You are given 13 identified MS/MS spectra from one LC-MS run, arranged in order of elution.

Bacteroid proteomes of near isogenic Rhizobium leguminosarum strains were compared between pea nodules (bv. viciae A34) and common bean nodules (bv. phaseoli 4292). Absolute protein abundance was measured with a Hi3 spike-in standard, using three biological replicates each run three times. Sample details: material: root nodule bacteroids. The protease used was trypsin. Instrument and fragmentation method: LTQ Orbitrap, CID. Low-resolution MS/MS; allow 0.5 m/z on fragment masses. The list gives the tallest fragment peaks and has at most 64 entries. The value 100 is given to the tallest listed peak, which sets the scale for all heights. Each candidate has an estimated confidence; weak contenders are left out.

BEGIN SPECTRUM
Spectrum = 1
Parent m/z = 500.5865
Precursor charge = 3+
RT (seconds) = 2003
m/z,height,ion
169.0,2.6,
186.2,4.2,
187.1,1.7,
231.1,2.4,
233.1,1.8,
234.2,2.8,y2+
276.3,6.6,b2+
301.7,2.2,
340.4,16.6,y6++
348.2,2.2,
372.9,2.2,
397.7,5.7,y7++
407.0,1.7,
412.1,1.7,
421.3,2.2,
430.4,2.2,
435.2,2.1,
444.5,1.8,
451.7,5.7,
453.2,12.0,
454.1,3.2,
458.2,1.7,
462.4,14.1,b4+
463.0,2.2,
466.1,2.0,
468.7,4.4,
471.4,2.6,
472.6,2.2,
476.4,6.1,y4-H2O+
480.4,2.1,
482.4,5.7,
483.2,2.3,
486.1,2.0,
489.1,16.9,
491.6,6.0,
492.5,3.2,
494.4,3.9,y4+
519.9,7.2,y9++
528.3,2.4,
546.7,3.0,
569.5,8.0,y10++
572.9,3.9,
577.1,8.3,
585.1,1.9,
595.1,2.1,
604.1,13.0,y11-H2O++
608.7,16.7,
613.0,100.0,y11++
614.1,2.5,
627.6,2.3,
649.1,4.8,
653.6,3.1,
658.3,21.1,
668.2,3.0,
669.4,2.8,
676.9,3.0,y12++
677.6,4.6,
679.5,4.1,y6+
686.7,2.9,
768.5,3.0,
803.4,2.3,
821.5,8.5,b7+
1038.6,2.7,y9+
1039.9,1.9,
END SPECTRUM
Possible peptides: {"FKSVDEDGKPYSK": "99%"}
Elemental formula: C67H102N16O23 | Precursor error: +4.9 ppm | Cleavages seen: 8 of 12 | From protein: DNA-directed RNA polymerase subunit beta' (rpoC, A0A4R0BFH4)

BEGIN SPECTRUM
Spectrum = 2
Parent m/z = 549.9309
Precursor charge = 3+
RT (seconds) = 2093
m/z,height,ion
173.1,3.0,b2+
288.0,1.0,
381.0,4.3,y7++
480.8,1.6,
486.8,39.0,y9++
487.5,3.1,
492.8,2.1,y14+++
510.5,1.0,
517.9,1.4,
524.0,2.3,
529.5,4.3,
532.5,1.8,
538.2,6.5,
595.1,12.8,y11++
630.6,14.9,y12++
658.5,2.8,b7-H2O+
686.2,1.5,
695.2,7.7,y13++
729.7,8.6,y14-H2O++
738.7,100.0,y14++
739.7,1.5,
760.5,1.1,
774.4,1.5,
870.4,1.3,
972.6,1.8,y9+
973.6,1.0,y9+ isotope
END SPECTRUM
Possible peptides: {"TASEASEPDADDIKAK": "90%"}
Elemental formula: C67H110N18O30 | Precursor error: +4.5 ppm | Cleavages seen: 6 of 15

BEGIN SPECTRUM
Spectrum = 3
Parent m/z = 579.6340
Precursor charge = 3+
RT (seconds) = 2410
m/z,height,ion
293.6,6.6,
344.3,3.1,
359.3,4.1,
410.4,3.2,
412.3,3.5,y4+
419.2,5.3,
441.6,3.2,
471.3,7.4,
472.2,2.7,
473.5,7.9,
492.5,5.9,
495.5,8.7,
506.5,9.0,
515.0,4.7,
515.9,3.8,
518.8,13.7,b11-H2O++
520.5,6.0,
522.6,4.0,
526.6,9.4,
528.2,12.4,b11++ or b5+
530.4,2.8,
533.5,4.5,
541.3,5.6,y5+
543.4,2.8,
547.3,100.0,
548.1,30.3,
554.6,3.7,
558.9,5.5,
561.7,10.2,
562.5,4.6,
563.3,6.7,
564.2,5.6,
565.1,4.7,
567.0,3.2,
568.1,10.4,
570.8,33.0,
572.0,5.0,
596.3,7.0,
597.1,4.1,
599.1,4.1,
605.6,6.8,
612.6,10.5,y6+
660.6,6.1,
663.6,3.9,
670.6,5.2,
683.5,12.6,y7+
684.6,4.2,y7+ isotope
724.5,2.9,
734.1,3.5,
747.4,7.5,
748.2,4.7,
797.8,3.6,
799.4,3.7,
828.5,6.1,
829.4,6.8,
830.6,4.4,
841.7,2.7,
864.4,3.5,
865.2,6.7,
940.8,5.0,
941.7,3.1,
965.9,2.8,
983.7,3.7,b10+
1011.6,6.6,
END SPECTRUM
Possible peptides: {"AAEQQPISGTAAAEPAPK": "90%"}
Elemental formula: C74H121N21O27 | Precursor error: +3.5 ppm | Cleavages seen: 5 of 17

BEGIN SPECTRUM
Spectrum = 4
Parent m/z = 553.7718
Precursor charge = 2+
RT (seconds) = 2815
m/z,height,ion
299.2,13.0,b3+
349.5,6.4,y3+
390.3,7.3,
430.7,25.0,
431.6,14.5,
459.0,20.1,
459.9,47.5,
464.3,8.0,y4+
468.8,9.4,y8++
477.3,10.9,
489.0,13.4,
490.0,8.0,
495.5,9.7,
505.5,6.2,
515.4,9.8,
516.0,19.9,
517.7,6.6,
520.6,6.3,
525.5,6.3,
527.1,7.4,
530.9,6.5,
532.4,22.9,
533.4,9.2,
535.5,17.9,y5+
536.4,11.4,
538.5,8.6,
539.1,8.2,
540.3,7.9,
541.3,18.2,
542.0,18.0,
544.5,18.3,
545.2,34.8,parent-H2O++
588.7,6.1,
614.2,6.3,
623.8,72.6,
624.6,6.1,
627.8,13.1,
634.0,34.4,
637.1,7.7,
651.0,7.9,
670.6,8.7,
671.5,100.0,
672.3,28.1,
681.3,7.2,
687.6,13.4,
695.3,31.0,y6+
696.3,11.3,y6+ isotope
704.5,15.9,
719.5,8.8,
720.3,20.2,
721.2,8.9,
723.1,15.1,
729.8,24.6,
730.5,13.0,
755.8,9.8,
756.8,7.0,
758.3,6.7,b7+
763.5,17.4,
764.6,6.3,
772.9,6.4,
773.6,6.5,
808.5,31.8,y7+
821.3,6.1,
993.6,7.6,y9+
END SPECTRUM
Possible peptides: {"IGQIC(cam)ADAMK": "99%"}
Elemental formula: C45H79N13O15S2 | Precursor error: +2.8 ppm | Cleavages seen: 7 of 9

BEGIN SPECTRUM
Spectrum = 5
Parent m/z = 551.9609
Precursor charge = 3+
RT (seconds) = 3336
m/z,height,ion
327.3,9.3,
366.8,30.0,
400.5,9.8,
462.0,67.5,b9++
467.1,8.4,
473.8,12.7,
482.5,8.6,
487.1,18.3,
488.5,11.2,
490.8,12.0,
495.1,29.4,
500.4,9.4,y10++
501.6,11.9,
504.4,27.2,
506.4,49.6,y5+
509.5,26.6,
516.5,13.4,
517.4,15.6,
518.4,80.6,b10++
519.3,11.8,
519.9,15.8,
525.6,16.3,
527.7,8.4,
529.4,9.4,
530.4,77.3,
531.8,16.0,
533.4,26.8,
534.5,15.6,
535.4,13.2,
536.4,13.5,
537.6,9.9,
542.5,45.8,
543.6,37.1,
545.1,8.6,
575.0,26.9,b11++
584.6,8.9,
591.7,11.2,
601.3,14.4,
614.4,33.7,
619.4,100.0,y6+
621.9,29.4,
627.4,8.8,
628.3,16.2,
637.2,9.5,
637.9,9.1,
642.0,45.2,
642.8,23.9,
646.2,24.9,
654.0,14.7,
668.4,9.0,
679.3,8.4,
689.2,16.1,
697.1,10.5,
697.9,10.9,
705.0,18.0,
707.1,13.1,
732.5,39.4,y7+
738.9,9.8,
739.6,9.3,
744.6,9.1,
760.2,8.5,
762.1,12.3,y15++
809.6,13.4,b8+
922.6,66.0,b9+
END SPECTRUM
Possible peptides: {"MLSHGEPGLIINTGSK": "90%"}
Elemental formula: C71H120N20O23S | Precursor error: +3.2 ppm | Cleavages seen: 6 of 15

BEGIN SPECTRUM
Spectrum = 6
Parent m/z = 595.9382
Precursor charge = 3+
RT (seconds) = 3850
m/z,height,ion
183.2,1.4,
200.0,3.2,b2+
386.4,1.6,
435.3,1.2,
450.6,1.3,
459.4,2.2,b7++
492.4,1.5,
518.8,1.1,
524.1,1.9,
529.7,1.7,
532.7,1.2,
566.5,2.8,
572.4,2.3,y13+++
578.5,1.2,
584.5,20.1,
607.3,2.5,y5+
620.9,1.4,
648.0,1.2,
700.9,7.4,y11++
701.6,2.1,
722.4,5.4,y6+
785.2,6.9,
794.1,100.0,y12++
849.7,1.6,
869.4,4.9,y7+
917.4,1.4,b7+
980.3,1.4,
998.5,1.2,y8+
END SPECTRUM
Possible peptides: {"AQWC(cam)NKEFDDLMTK": "99%"}
Elemental formula: C77H116N20O25S2 | Precursor error: +3.7 ppm | Cleavages seen: 7 of 13

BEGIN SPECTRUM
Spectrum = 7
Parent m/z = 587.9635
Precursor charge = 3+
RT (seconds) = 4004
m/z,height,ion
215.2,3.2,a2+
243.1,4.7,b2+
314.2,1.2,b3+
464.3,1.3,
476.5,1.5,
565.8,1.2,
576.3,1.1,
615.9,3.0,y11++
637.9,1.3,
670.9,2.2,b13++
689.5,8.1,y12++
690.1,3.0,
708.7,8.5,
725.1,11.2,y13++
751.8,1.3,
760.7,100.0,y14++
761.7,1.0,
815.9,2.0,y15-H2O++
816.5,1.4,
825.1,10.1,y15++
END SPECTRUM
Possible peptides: {"LEAAFTSDLGGYDKFK": "90%"}
Elemental formula: C81H120N18O26 | Precursor error: +3.7 ppm | Cleavages seen: 6 of 15 | From protein: Superoxide dismutase (E0H31_24380, A0A8I2GE99)

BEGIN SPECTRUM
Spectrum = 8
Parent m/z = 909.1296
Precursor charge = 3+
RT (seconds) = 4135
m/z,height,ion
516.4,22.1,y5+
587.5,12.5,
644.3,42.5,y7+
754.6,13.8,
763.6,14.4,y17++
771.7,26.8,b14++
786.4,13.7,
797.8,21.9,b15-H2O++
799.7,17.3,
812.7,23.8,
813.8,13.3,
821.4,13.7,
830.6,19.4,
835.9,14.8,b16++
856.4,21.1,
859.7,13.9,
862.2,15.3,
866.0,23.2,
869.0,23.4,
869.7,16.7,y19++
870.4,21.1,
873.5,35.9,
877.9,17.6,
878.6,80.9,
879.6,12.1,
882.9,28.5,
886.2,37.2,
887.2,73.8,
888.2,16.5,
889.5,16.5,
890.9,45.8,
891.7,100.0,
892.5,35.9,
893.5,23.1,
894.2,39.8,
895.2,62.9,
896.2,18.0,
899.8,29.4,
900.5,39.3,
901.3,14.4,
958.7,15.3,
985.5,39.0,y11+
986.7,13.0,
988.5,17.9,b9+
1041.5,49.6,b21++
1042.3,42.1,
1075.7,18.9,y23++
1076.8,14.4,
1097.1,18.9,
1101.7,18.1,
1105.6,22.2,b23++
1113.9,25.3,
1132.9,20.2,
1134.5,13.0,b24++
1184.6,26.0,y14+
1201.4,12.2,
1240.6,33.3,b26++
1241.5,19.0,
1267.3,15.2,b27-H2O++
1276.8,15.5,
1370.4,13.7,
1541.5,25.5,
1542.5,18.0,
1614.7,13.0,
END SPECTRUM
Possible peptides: {"MSEDLGQQVIVQNVAGAGGNLGAGNVAR": "90%"}
Elemental formula: C112H189N37O40S | Precursor error: +2.1 ppm | Cleavages seen: 10 of 27

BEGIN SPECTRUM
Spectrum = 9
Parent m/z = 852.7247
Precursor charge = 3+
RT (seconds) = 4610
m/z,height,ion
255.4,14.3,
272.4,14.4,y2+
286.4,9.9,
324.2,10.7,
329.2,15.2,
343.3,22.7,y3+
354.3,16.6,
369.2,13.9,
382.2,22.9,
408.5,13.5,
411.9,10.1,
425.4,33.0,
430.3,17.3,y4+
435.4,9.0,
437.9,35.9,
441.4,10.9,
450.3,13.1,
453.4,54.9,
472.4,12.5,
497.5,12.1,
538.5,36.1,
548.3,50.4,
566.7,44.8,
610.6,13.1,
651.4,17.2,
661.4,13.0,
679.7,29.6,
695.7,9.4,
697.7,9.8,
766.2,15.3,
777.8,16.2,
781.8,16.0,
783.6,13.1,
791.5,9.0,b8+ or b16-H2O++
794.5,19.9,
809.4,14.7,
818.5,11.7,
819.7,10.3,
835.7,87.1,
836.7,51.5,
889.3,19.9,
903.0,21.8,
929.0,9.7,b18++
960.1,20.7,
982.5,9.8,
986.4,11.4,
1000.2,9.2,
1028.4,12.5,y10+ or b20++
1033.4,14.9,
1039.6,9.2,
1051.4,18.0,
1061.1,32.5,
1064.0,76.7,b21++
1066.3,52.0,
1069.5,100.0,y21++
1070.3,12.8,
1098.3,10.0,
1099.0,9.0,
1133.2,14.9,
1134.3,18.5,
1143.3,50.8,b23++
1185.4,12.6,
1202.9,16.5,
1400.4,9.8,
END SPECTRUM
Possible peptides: {"(pyro)-QPPLPSGMDTMDFGAAQEQAASAPR": "90%"}
Elemental formula: C108H166N30O38S2 | Precursor error: +4.0 ppm | Cleavages seen: 5 of 24 | From protein: Tyrosinase (GGE66_006743, A0A7W7E3W6)

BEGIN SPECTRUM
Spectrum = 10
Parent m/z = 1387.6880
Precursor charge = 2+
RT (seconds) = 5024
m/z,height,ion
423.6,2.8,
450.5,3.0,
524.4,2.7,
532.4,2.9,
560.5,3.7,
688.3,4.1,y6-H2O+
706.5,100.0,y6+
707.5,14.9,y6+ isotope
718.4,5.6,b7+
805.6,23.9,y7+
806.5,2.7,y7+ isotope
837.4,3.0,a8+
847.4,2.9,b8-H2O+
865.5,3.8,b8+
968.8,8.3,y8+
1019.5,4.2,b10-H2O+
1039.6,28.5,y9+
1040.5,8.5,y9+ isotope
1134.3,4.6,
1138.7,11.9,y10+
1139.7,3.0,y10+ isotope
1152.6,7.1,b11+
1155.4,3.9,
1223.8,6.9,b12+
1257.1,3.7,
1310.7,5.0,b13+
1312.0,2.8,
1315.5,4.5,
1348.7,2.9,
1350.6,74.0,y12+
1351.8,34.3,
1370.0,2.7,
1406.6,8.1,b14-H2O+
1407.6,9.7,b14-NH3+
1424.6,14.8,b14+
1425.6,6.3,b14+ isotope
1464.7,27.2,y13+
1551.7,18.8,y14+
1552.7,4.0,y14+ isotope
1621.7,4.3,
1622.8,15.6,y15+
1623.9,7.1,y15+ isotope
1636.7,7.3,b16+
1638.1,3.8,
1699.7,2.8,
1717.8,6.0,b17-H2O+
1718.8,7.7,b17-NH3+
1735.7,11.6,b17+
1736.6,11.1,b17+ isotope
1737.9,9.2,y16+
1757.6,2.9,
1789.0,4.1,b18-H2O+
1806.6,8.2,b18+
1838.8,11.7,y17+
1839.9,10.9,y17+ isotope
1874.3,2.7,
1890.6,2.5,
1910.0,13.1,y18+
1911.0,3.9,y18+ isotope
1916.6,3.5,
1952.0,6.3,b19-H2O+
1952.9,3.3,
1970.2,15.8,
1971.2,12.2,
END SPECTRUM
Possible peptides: {"IGYDGIVFATDASNPDVAYVPADIYK": "99%"}
Elemental formula: C128H188N28O41 | Precursor error: +4.6 ppm | Cleavages seen: 13 of 25

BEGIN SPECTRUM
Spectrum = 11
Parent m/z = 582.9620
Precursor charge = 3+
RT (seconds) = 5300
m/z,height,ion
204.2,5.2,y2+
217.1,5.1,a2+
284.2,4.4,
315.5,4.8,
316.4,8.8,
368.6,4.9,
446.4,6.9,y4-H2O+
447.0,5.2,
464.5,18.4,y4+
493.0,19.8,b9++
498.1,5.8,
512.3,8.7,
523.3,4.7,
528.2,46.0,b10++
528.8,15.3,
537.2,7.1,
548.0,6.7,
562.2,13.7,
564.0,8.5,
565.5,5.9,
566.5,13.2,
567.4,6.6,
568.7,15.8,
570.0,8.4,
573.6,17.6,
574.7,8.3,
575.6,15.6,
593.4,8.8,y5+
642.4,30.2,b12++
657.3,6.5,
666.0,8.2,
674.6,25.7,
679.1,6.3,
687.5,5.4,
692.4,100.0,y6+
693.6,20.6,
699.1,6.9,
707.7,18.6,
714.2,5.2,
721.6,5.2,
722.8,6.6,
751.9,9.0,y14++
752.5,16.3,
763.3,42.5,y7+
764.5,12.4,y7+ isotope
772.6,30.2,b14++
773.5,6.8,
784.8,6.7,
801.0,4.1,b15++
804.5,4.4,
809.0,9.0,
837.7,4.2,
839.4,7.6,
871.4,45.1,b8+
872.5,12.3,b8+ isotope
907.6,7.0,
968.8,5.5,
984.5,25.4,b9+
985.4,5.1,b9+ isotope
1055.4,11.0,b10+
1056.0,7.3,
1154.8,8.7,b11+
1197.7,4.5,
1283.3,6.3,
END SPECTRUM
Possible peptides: {"MIAPSLEEIAVEMEGK": "99%"}
Elemental formula: C75H127N17O26S2 | Precursor error: +3.6 ppm | Cleavages seen: 8 of 15

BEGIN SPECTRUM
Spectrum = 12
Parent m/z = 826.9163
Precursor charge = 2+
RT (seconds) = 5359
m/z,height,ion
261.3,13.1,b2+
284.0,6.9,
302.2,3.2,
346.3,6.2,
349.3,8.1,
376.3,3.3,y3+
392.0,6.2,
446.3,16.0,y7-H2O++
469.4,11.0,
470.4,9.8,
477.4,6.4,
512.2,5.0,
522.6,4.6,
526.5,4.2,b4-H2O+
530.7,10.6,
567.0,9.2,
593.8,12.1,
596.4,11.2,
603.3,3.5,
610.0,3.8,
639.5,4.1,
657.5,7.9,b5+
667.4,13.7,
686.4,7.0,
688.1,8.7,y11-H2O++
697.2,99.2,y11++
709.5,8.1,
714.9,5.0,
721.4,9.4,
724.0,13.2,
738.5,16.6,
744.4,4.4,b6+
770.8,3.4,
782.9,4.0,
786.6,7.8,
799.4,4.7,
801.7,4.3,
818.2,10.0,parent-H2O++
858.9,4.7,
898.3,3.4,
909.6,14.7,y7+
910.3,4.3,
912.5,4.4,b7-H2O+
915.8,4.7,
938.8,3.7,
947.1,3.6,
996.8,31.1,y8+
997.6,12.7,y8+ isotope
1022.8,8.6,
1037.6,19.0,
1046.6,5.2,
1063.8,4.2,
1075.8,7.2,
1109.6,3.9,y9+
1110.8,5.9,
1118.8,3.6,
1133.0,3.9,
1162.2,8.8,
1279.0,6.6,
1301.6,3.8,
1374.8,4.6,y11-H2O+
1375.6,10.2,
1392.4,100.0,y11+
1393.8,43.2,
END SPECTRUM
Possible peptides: {"LM(ox)PWLSWAFETQK": "90%"}
Elemental formula: C79H113N17O20S | Precursor error: +6.8 ppm | Cleavages seen: 5 of 12

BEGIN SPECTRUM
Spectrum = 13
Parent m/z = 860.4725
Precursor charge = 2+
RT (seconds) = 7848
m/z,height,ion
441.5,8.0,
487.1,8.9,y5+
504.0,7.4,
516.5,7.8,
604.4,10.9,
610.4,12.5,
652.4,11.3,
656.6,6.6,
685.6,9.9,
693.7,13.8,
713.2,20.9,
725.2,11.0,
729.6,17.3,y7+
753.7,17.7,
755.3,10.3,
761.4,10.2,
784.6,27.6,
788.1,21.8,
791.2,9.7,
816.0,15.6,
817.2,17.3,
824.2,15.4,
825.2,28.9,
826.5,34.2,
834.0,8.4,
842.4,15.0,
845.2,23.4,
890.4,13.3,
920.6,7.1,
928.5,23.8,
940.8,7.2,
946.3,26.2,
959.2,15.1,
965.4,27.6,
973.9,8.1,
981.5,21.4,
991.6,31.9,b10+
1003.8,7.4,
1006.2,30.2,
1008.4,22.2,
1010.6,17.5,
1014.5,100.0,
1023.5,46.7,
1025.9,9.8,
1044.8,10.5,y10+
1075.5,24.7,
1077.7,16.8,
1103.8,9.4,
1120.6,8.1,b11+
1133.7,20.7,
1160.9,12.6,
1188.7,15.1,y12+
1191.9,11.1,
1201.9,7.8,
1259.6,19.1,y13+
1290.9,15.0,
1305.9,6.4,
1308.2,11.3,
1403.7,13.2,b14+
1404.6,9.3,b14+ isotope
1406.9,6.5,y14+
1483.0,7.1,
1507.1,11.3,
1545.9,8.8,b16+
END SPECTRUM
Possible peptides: {"VTIFASGSEVEIAVAAR": "90%"}
Elemental formula: C76H126N20O25 | Precursor error: +5.9 ppm | Cleavages seen: 9 of 16